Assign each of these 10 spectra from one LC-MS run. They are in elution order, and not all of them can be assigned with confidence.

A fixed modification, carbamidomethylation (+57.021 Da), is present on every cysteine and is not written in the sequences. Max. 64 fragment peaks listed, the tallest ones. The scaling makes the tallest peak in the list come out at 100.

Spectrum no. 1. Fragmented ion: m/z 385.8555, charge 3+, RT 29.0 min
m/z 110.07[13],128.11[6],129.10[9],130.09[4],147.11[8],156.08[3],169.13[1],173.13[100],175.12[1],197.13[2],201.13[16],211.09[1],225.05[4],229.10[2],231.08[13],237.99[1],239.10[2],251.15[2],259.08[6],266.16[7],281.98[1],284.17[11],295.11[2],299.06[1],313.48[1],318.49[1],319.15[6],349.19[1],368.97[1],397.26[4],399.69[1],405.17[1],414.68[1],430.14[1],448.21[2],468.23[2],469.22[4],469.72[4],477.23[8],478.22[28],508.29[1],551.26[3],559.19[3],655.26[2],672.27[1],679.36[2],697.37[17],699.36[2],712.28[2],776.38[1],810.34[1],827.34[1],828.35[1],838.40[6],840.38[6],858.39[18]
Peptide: TVPCGN(deam)ELHK (0.99)
Modified residues: deamidation on N6 | Error: +4.9 ppm | Species: Homo sapiens | Order not shown by the fragments: T1-V2, C4-E7
Fragment ions: 110.07 imm(H), 129.10 y1-18, 130.09 y1-17, 147.11 y1, 169.13 internal VP-28, 173.13 a2, 197.13 internal VP, 201.13 b2, 251.15 internal LH, 266.16 y2-18, 284.17 y2, 319.15 y8^3, 397.26 y3, 430.14 internal PCGN(deam), 469.22 y8-18^2, 478.22 y8^2, 508.29 y4-18, 559.19 internal PCGN(deam)E, 672.27 internal PCGN(deam)EL, 840.38 y7-18, 858.39 y7

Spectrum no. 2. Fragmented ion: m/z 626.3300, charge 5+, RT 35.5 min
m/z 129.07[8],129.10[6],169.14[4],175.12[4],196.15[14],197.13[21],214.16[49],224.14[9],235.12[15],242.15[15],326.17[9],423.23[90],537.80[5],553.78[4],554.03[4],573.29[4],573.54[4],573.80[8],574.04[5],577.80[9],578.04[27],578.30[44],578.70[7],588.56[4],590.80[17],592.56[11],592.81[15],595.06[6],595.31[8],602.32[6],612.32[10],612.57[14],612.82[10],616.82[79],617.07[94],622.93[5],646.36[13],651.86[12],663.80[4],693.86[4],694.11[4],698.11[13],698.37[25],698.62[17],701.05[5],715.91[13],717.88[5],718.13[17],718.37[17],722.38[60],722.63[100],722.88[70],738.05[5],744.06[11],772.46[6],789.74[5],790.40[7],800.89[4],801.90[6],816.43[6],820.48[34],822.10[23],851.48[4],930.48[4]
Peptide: QIPPLDPHENGNNGTIKVEKPTMQASRR (0.90)
Modified residues: none | Error: +4.6 ppm | Species: Homo sapiens | Order not shown by the fragments: Q1-I2, P4-D6, N10-N13, G14-I16, K20-R27
Fragment ions: 175.12 y1, 214.16 a2, 224.14 b2-18, 242.15 b2, 537.80 y9^2, 590.80 b11-18^2, 602.32 y10^2, 622.93 p-17^5, 646.36 b6-18, 651.86 y11^2, 701.05 y19^3, 715.91 y12^2, 744.06 y20^3, 789.74 y21^3, 822.10 y22^3, 851.48 y15^2, 930.48 y25^3

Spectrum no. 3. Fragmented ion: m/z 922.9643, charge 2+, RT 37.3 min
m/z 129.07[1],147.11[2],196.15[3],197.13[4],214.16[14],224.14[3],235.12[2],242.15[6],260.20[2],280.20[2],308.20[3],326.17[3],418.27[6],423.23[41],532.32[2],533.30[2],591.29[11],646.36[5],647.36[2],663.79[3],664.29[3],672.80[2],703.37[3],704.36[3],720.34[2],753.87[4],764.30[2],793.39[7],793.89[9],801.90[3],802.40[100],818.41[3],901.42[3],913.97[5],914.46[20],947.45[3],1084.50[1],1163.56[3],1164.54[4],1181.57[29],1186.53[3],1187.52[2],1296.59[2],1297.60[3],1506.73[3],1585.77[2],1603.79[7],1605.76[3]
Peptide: QIPPLDPHENGNN(deam)GTIK (0.98)
Modified residues: deamidation on N13 | Error: +4.1 ppm | Species: Homo sapiens | Order not shown by the fragments: Q1-I2, P4-L5, P7-H8, G11-N12, G14-T15
Fragment ions: 147.11 y1, 214.16 a2, 224.14 b2-18, 235.12 internal PH, 242.15 b2, 260.20 y2, 308.20 internal IPP, 326.17 internal PLD, 418.27 y4, 423.23 internal PPLD, 532.32 b5-17, 533.30 y5, 591.29 y11^2, 646.36 b6-18, 704.36 y7, 753.87 y14^2, 793.39 y15-18^2, 793.89 y15-17^2, 802.40 y15^2, 818.41 y8, 913.97 p-18^2, 914.46 p-17^2, 947.45 y9, 1163.56 y11-18, 1164.54 y11-17, 1181.57 y11, 1296.59 y12, 1297.60 y12 13C, 1506.73 y14, 1585.77 y15-18, 1603.79 y15

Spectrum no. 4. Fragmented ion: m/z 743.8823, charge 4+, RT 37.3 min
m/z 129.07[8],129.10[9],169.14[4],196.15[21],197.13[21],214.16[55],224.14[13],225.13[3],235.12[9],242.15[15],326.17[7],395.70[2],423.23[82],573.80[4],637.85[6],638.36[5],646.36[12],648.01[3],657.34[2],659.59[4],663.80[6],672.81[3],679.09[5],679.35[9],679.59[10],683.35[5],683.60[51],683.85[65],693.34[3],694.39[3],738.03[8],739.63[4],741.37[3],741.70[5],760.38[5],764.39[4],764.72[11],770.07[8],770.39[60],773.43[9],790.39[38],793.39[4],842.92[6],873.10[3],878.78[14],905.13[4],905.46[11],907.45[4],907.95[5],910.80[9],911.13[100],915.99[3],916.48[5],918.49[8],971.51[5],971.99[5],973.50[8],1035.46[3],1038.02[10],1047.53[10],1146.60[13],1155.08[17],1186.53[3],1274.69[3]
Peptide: QIPPLDPHENGNN(deam)GTIKVEKPTMQASR (0.50); else QIPPLDPHEN(deam)GNNGTIKVEKPTMQASR (0.40); else QIPPLDPHENGN(deam)NGTIKVEKPTMQASR (0.05)
Species: Homo sapiens
Fragment ions under the best match: 214.16 a2, 224.14 b2-18, 225.13 b2-17, 235.12 internal PH, 242.15 b2, 326.17 internal PLD, 395.70 y7^2, 423.23 internal PPLD, 573.80 y10^2, 637.85 y11^2, 646.36 b6-18, 657.34 internal PPLDPH, 683.60 y25^4, 683.85 y25^4 13C, 693.34 y6, 694.39 y12^2, 738.03 y20^3, 739.63 p-17^4, 770.39 y21^3, 773.43 y14^2, 790.39 y7, 878.78 y24^3, 905.46 b17-17^2, 907.95 y17-17^2, 911.13 y25^3, 916.48 y17^2, 918.49 y8, 973.50 y18^2, 1038.02 y19^2, 1047.53 y9, 1146.60 y10, 1155.08 y21^2, 1274.69 y11

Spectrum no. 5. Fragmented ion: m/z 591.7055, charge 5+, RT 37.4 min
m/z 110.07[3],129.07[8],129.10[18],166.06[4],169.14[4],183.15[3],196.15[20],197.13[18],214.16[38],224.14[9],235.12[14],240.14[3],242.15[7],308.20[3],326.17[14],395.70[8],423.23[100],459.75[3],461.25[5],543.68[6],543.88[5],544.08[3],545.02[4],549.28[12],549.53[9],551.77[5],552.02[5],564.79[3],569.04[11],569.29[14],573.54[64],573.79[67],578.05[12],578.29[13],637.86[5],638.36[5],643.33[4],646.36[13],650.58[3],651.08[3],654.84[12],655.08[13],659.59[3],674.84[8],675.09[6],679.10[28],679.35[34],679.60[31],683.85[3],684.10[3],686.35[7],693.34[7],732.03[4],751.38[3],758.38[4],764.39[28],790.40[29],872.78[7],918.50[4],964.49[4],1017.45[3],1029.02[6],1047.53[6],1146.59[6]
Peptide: (pyro)-QIPPLDPHENGNNGTIKVEKPTMQASR (0.90)
Modified residues: cyclisation to pyroglutamate on the N-terminus | Error: +6.6 ppm | Species: Homo sapiens | Order not shown by the fragments: Q1-I16, T22-M23, Q24-R27
Fragment ions: 110.07 imm(H), 197.13 a2, 308.20 internal IPP, 326.17 internal PLD, 395.70 y7^2, 423.23 internal PPLD, 459.75 y8^2, 461.25 y4, 637.86 y11^2, 638.36 y11^2 13C, 693.34 y6, 790.40 y7, 918.50 y8, 964.49 y18-17^2, 1029.02 y19-17^2, 1047.53 y9, 1146.59 y10

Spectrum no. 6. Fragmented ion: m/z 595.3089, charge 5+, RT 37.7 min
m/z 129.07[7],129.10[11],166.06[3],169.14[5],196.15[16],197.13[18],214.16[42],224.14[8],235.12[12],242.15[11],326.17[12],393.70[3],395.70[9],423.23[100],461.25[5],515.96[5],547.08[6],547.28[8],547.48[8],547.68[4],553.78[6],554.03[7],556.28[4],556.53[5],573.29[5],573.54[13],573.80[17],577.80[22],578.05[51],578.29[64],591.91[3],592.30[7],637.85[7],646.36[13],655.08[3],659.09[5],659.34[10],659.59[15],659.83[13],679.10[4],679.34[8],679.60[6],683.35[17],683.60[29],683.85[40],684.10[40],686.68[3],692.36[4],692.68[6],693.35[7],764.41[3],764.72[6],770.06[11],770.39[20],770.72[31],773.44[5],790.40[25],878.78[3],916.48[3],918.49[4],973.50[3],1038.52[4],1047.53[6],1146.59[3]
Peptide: QIPPLDPHENGNN(deam)GTIKVEKPTMQASR (0.75); else QIPPLDPHENGN(deam)NGTIKVEKPTMQASR (0.15); else QIPPLDPHEN(deam)GNNGTIKVEKPTMQASR (0.10)
Species: Homo sapiens
Fragment ions under the best match: 214.16 a2, 224.14 b2-18, 242.15 b2, 326.17 internal PLD, 395.70 y7^2, 423.23 internal PPLD, 461.25 y4, 515.96 y14^3, 547.08 y25^5, 547.28 y25^5 13C, 547.48 y25^5 13C2, 547.68 y25^5 13C3, 591.91 p-17^5, 592.30 y5, 637.85 y11^2, 646.36 b6-18, 692.36 y19^3, 693.35 y6, 770.39 y21^3, 770.72 y21^3 13C, 773.44 y14^2, 790.40 y7, 878.78 y24^3, 916.48 y17^2, 918.49 y8, 973.50 y18^2, 1047.53 y9, 1146.59 y10

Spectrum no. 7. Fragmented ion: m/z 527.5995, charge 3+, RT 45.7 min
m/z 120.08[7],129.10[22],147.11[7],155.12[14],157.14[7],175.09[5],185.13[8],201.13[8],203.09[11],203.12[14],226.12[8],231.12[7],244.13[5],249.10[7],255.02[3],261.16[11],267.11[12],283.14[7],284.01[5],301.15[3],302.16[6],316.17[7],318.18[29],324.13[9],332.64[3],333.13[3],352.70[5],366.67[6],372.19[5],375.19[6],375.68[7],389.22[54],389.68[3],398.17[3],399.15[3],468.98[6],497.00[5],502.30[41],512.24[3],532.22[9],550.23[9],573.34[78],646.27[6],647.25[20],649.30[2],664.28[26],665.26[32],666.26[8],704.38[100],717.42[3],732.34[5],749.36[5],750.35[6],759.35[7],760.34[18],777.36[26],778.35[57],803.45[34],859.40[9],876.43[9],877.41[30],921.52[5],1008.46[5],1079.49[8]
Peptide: EHGPEN(deam)IVMAIAGNK (0.99)
Modified residues: deamidation on N6 | Error: +6.5 ppm | Species: Homo sapiens | Order not shown by the fragments: E1-H2, P4-E5
Fragment ions: 129.10 y1-18, 147.11 y1, 157.14 internal AI-28, 175.09 internal MA-28, 185.13 internal AI, 203.09 internal MA, 203.12 internal VM-28, 231.12 internal VM, 244.13 y2-17, 249.10 b2-18, 261.16 y2, 267.11 b2, 301.15 y3-17, 302.16 internal VMA, 316.17 internal MAI, 318.18 y3, 324.13 b3, 333.13 b6^2, 352.70 y7^2, 372.19 y4-17, 389.22 y4, 399.15 internal GPEN(deam), 502.30 y5, 532.22 b5-18, 550.23 b5, 573.34 y6, 647.25 b6-18, 665.26 b6, 704.38 y7, 750.35 a7, 760.34 b7-18, 778.35 b7, 803.45 y8, 859.40 b8-18, 877.41 b8, 1008.46 b9, 1079.49 b10

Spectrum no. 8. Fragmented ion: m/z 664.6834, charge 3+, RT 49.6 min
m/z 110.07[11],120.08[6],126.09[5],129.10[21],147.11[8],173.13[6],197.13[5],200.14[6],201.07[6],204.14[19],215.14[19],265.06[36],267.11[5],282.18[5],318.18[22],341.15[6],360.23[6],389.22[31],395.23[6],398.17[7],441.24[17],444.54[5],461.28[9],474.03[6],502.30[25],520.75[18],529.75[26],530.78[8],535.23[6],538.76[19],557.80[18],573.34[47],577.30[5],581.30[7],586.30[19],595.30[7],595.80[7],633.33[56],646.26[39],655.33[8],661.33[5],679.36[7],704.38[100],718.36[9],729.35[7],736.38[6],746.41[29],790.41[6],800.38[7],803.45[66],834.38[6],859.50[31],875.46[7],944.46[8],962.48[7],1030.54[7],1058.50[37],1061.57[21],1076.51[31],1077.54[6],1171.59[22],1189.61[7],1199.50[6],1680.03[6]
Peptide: (ac)-ELKEHGPENIVMAIAGNK (0.70); else ELK(ac)EHGPENIVMAIAGNK (0.30)
Species: Homo sapiens
Fragment ions under the best match: 110.07 imm(H), 129.10 y1-18, 147.11 y1, 267.11 internal EH, 318.18 y3, 341.15 internal PEN, 389.22 y4, 395.23 b3-18, 398.17 internal GPEN, 502.30 y5, 529.75 b9-18^2, 538.76 b9^2, 573.34 y6, 586.30 b10-18^2, 595.30 b10^2, 595.80 b10^2 13C, 661.33 b5-18, 704.38 y7, 718.36 b6-18, 736.38 b6, 790.41 y15^2, 803.45 y8, 944.46 b8-18, 962.48 b8, 1058.50 b9-18, 1076.51 b9, 1171.59 b10-18, 1189.61 b10

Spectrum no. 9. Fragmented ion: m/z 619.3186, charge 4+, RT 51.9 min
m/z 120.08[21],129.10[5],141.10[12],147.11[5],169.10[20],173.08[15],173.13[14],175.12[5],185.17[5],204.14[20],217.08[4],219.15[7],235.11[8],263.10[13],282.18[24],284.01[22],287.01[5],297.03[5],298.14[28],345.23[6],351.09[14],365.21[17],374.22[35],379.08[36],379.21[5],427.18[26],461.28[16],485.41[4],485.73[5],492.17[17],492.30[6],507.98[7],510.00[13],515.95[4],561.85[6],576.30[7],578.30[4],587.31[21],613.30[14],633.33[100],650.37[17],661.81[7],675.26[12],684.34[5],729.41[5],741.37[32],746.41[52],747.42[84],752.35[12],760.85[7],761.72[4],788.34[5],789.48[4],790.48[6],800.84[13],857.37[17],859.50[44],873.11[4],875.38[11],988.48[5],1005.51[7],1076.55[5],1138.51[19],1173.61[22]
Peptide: TDSDQQISILTVPAEEPGTFAVR (0.99)
Modified residues: none | Error: +4.7 ppm | Species: Homo sapiens | Order not shown by the fragments: T1-D2, S3-Q6, L10-V12, G18-T19, A21-V22
Fragment ions: 120.08 imm(F), 141.10 internal PA-28, 169.10 internal PA, 175.12 y1, 217.08 b2, 298.14 internal PAE, 345.23 y3, 365.21 y7-18^2, 374.22 y7^2, 427.18 internal PAEE, 492.30 y4, 578.30 y11-18^2, 587.31 y11^2, 650.37 y6, 675.26 b6, 729.41 y7-18, 747.42 y7, 788.34 b7, 857.37 b8-18, 875.38 b8, 988.48 b9, 1005.51 y9, 1076.55 y10, 1173.61 y11

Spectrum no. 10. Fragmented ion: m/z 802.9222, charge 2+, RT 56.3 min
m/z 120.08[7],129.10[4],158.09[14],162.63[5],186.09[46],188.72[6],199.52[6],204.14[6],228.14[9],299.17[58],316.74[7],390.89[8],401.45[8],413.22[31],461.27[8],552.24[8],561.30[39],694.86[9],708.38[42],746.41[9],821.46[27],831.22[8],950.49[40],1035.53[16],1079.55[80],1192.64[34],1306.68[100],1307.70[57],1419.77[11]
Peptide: NAINIEELFQ(deam)GISR (0.99)
Modified residues: deamidation on Q10 | Error: +5.8 ppm | Species: Homo sapiens | Order not shown by the fragments: N1-A2, Q10-R14
Fragment ions: 120.08 imm(F), 158.09 a2, 186.09 b2, 228.14 internal IN, 299.17 b3, 413.22 b4, 561.30 y5, 708.38 y6, 821.46 y7, 950.49 y8, 1079.55 y9, 1192.64 y10, 1306.68 y11, 1419.77 y12

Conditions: Sample organism: Homo sapiens. The enzyme used for digestion was trypsin. The method of fragmentation was HCD.